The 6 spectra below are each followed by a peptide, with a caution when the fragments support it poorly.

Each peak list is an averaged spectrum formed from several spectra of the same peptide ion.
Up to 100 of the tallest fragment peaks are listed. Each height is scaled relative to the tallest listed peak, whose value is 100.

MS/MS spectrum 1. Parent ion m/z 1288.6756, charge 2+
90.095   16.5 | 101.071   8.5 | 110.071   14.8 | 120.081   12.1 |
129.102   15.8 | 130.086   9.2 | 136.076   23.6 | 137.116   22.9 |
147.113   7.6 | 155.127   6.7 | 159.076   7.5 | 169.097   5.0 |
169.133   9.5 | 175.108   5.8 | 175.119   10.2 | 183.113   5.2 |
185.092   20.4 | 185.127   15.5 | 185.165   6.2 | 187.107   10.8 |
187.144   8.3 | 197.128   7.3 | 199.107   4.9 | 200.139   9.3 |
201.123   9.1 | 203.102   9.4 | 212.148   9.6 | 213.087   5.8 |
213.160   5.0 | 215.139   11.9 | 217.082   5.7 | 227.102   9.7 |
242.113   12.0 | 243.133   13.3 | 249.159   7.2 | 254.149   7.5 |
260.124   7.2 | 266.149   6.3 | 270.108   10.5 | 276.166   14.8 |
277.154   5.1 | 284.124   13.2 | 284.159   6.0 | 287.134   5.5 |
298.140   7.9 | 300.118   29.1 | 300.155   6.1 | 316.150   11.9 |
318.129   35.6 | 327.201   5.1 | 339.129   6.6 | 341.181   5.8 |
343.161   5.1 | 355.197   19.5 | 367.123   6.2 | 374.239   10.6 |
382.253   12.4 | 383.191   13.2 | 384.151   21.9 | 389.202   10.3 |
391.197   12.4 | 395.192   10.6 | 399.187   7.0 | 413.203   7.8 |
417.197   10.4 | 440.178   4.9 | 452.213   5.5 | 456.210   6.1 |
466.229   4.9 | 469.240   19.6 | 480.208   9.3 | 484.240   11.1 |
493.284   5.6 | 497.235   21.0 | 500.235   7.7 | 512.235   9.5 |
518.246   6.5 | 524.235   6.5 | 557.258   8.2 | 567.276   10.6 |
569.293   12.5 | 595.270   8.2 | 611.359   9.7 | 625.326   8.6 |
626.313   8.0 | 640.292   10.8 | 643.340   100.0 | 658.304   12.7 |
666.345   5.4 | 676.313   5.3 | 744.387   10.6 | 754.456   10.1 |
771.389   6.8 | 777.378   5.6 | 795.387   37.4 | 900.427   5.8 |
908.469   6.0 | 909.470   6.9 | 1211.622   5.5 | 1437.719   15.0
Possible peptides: {"LYNLK[Label:13C(6)15N(2)]DHNEQVSFAQAVTQGLGK[Label:13C(6)15N(2)]": "90%"}
Modified residues: a heavy SILAC label on K5 and a heavy SILAC label on K23
Fragment assignments: 136.08 [immonium Y] | 137.12 [y1-H2O] | 110.07 [immonium H] | 391.20 [b3] | 382.25 [y4] | 120.08 [immonium F] | 611.36 [y6] | 212.15 [y2] | 101.07 [immonium Q] | 249.16 [a2] | 155.13 [y1] | 493.28 [y5-NH3] | 1211.62 [b22++] | 277.15 [b2]

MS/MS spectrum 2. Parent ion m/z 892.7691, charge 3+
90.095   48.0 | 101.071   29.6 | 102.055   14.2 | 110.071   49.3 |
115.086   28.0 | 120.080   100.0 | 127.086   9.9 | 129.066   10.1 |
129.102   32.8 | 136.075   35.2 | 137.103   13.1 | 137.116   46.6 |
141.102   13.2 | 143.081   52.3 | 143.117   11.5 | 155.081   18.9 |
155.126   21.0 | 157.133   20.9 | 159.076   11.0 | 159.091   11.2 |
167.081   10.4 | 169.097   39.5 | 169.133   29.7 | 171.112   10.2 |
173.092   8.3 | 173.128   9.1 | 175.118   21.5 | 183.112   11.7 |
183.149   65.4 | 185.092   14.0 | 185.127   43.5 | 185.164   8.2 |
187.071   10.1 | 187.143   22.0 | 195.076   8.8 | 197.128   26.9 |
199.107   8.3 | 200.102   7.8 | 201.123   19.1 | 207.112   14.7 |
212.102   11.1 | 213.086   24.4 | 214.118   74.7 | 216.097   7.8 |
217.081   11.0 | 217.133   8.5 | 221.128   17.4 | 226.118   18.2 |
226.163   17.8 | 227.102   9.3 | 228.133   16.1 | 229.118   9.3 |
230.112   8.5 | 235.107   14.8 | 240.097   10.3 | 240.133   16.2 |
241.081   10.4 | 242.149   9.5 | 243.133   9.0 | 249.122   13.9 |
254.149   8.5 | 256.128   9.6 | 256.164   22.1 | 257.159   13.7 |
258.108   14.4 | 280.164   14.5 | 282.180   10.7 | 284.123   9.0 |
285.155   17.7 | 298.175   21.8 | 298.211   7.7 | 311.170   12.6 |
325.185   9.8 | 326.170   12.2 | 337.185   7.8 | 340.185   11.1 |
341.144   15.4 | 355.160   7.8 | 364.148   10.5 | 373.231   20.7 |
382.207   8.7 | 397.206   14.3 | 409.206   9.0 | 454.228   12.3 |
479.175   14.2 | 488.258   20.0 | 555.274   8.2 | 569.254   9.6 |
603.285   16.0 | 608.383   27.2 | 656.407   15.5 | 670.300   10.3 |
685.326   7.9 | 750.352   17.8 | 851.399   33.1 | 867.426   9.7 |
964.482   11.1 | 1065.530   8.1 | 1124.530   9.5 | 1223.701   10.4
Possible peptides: {"AAAAPVTGPLADDPIQ[Deamidated]ETITFDDFAK[Deamidated]": "60%"}
Fragment assignments: 120.08 [immonium F] | 214.12 [b3] | 143.08 [b2] | 110.07 [y2++] | 115.09 [a2] | 201.12 [y2-H2O] | 285.16 [b4] | 102.06 [immonium E] | 257.16 [a4] | 382.21 [b5]

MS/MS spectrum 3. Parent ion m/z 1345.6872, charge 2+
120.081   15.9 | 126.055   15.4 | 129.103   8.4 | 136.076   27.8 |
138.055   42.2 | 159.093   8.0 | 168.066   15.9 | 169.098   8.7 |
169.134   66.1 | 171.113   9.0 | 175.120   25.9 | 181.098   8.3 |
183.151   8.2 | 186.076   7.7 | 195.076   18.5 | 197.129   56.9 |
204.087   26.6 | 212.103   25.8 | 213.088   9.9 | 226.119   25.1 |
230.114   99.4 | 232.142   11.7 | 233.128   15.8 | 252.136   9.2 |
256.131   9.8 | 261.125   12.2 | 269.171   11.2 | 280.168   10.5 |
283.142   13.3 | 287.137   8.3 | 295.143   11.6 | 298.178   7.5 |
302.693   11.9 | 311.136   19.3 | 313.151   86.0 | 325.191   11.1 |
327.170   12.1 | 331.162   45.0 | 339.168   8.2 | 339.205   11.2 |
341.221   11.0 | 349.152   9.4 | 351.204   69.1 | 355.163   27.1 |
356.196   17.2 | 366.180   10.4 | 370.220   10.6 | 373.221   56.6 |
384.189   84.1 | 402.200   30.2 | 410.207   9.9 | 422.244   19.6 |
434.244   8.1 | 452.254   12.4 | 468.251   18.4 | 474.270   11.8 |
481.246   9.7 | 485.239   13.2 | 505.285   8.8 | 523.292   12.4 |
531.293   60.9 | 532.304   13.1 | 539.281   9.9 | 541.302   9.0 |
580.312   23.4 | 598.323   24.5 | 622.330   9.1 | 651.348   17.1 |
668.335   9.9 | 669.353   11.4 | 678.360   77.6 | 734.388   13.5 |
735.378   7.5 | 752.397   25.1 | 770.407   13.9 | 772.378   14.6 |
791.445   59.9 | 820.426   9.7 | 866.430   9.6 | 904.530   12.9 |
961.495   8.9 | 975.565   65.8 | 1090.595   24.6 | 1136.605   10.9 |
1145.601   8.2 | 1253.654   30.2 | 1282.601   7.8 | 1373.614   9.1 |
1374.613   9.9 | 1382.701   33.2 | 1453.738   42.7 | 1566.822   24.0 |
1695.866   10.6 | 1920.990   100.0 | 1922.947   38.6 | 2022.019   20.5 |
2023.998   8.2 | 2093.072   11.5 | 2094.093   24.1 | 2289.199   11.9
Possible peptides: {"TQTAPVATPQELAD[Methyl]YDAIIFGTPTR": "99%"}
Modified residues: methylation on D14
Fragment assignments: 1920.99 [y17] | 230.11 [b2] | 313.15 [b3-H2O] | 384.19 [b4-H2O] | 678.36 [y6] | 169.13 [internal PV-CO] | 975.57 [y9] | 531.29 [y5] | 791.45 [y7] | 197.13 [internal PV] | 373.22 [y3] | 331.16 [b3] | 1453.74 [y13] | 1382.70 [y12] | 402.20 [b4] | 1253.65 [y11] | 136.08 [immonium Y] | 355.16 [internal PQE] | 175.12 [y1] | 212.10 [b2-H2O] | 752.40 [b8-H2O] | 226.12 [internal PQ] | 1090.60 [y10] | 598.32 [b6] | 2094.09 [y19 13C] | 1566.82 [y14] | 580.31 [b6-H2O] | 2022.02 [y18] | 468.25 [internal PQEL] | 356.20 [y3-NH3] | 651.35 [b7-H2O] | 120.08 [immonium F] | 770.41 [b8] | 532.30 [y5 13C] | 904.53 [y8] | 327.17 [internal TPQ] | 2289.20 [y21] | 474.27 [y4] | 2093.07 [y19] | 669.35 [b7] | 339.21 [internal APVA] | 1695.87 [y15] | 539.28 [internal PQELA] | 668.34 [internal PQELAD[Methyl]] | 213.09 [b2-NH3] | 256.13 [internal GTP] | 481.25 [b5-H2O] | 171.11 [internal VA] | 169.10 [internal AP]

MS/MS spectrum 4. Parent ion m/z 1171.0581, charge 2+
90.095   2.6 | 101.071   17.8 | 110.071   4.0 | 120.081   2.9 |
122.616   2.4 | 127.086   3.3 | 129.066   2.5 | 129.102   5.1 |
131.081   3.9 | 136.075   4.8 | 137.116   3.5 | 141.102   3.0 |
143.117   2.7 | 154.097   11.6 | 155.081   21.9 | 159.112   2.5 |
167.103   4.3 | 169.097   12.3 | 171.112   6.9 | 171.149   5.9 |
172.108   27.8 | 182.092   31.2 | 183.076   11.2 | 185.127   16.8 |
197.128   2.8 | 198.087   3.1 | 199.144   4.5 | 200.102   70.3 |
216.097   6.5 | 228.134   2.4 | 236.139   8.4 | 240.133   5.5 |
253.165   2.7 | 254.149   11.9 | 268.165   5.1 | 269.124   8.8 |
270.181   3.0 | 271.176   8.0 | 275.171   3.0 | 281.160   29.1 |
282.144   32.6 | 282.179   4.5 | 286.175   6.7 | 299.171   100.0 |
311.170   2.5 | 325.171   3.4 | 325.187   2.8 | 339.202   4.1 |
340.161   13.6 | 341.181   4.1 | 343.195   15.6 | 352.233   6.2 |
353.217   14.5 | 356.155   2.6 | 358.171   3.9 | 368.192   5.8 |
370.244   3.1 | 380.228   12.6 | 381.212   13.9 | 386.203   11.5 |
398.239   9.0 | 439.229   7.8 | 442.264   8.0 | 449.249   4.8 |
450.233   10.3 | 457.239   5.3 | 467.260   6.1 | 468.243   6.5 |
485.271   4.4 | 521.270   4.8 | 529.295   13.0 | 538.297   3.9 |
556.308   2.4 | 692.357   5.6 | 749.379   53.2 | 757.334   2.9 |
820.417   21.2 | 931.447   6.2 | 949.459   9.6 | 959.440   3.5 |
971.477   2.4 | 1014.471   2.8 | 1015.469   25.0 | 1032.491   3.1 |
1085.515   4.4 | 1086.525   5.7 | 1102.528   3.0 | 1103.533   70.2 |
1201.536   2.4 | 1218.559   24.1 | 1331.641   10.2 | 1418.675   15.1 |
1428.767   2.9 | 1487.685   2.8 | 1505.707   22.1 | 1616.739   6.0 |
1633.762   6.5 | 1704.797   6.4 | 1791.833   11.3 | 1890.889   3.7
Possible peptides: {"QAVVSAQSSLDAM[Carbamidomethyl]EAGYSVGTR[Carbamidomethyl]": "85%"}
Modified residues: carbamidomethylation on M13 and carbamidomethylation on R22
Fragment assignments: 299.17 [b3] | 200.10 [b2] | 282.14 [b3-NH3] | 182.09 [b2-H2O] | 281.16 [b3-H2O] | 172.11 [a2] | 101.07 [a1] | 381.21 [b4-NH3] | 380.23 [b4-H2O] | 386.20 [internal VSAQ] | 183.08 [b2-NH3] | 398.24 [b4] | 271.18 [a3] | 286.18 [internal VVS] | 468.24 [b5-NH3] | 467.26 [b5-H2O] | 268.17 [internal VVS-H2O] | 136.08 [immonium Y] | 485.27 [b5] | 538.30 [b6-H2O] | 370.24 [a4] | 270.18 [internal AVV] | 556.31 [b6]

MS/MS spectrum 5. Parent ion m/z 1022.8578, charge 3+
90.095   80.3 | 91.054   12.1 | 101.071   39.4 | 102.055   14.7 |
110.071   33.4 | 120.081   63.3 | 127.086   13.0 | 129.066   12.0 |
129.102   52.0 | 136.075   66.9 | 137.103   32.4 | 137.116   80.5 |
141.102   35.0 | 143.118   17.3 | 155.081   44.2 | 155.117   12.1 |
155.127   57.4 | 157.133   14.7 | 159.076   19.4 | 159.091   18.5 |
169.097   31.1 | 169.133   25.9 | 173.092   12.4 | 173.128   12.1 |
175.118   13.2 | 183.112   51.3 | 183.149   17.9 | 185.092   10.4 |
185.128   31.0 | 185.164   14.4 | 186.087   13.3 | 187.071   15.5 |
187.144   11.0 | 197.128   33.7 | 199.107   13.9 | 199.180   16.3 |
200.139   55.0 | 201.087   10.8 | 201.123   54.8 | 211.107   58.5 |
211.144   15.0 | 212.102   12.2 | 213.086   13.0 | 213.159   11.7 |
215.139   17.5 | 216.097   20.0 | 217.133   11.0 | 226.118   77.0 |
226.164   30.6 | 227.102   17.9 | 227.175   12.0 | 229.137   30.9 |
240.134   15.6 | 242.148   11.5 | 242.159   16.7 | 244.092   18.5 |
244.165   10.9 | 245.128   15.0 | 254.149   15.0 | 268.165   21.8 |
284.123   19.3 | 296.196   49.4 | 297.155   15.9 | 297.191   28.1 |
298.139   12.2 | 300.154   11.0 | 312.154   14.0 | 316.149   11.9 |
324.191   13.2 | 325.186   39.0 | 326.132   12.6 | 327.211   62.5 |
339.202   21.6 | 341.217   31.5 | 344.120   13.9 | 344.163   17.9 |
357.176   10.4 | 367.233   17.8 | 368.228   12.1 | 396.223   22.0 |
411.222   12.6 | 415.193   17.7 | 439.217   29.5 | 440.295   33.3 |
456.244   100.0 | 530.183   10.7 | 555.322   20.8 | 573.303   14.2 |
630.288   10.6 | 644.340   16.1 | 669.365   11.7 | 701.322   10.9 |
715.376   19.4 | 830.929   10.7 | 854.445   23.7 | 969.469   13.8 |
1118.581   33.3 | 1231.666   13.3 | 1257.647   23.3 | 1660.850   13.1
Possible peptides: {"INLDIPGAVAQALREDLGGTVDAN[Deamidated]NDITAK[Deamidated]": "20%", "INLDIPGAVAQALREDLGGTVDANN[Deamidated]DITAK[Deamidated]": "20%", "INLDIPGAVAQ[Deamidated]ALREDLGGTVDANNDITAK[Deamidated]": "20%"}
Localization is not certain.
Fragment assignments for the leading candidate: 456.24 [b4] | 211.11 [b2-NH3] | 200.14 [a2] | 201.12 [y2-H2O] | 101.07 [immonium Q] | 110.07 [y2++] | 341.22 [b3] | 439.22 [b4-NH3] | 644.34 [y6-H2O] | 102.06 [immonium E] | 324.19 [b3-NH3] | 217.13 [y4++] | 630.29 [y13-H2O++]

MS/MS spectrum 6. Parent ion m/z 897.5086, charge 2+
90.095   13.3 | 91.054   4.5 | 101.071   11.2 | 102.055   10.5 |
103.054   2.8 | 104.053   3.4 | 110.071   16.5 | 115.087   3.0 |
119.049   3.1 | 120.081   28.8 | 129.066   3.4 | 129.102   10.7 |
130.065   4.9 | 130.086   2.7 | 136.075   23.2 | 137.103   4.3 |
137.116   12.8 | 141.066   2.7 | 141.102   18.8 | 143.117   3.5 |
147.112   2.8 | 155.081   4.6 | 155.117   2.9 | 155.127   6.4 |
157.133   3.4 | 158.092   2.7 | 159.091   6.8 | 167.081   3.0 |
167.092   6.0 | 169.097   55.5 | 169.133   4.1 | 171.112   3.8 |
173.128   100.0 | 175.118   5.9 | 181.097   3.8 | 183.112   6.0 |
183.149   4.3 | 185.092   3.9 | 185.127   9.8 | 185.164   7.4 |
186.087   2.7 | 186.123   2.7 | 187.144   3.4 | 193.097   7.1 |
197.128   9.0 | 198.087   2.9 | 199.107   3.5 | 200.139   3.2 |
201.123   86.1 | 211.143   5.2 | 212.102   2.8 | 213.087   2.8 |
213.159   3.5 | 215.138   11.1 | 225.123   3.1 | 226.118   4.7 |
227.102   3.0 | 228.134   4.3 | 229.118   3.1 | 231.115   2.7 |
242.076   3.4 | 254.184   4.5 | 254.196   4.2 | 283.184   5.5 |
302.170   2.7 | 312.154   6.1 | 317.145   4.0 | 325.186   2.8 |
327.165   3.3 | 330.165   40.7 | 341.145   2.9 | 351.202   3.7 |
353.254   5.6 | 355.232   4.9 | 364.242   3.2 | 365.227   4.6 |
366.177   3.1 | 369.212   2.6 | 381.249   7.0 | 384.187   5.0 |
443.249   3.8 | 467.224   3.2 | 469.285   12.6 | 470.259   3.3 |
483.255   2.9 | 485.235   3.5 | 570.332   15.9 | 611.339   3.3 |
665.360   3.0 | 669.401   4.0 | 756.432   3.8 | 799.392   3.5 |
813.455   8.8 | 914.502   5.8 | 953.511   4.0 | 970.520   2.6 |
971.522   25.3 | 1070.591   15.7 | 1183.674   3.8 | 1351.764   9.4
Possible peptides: {"SLELPAIVGTGSVTSQVK[Label:13C(6)15N(2)]": "99%"}
Modified residues: a heavy SILAC label on K18
Fragment assignments: 173.13 [a2] | 201.12 [b2] | 169.10 [internal PA] | 330.17 [b3] | 971.52 [y10] | 141.10 [internal PA-CO] | 570.33 [y5] | 1070.59 [y11] | 137.12 [y1-H2O] | 469.29 [y4] | 101.07 [immonium Q] | 102.06 [immonium E] | 185.13 [internal AI] | 1351.76 [y14] | 813.46 [y8] | 185.16 [internal IV-CO] | 381.25 [internal PAIV] | 155.13 [y1] | 312.15 [b3-H2O] | 183.11 [b2-H2O] | 914.50 [y9] | 211.14 [internal LP] | 365.23 [y3-NH3] | 228.13 [internal QV] | 183.15 [internal LP-CO] | 254.20 [y2] | 669.40 [y6] | 953.51 [y10-H2O] | 317.15 [internal TSQ] | 443.25 [b4] | 756.43 [y7] | 1183.67 [y12] | 213.16 [internal IV] | 157.13 [internal AI-CO] | 611.34 [b6] | 200.14 [internal QV-CO] | 364.24 [y3-H2O] | 302.17 [a3]

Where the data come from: Organism: Escherichia coli. Dissociation method: HCD.